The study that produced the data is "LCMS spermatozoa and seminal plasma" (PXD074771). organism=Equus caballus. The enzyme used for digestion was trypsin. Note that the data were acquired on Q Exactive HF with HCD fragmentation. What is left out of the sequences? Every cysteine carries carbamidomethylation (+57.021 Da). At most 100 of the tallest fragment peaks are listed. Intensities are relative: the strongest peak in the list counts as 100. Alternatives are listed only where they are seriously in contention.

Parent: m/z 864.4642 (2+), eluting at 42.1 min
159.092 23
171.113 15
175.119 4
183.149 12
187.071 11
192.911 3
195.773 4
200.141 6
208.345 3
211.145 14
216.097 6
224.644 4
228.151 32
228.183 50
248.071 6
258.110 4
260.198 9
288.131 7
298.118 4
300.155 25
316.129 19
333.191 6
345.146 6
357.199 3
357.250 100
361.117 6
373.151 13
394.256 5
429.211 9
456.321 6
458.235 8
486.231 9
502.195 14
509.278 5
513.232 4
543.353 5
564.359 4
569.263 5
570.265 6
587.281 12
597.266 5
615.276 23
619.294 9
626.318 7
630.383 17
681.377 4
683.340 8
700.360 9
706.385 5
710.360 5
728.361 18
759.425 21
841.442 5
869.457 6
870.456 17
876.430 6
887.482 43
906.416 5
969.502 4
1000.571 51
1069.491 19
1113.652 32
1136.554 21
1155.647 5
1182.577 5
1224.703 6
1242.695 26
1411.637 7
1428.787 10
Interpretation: IGEWELIQESSVPLK (99%)
Modifications: none
Calculated mass: 1726.9142 Da
Explained intensity: 66%
Bond coverage: 12 of 14
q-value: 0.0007
Observed mass: 1726.914 Da
Interpreted peaks:
159.092 immonium W
171.113 b2
183.149 int(PL-CO)
187.071 int(GE)
211.145 int(PL)
258.110 int(QE)
260.198 y2
298.118 int(EW-H2O)
300.155 b3
316.129 int(EW)
357.250 y3
373.151 int(GEW)
429.211 int(WEL)
456.321 y4
486.231 b4
502.195 int(GEWE)
543.353 y5
587.281 a5
597.266 b5-H2O
615.276 b5
630.383 y6
706.385 y12-NH3 2+
710.360 b6-H2O
728.361 b6
759.425 y7
841.442 b7
870.456 y8-NH3
887.482 y8
969.502 b8
1000.571 y9
1113.652 y10
1242.695 y11
1428.787 y12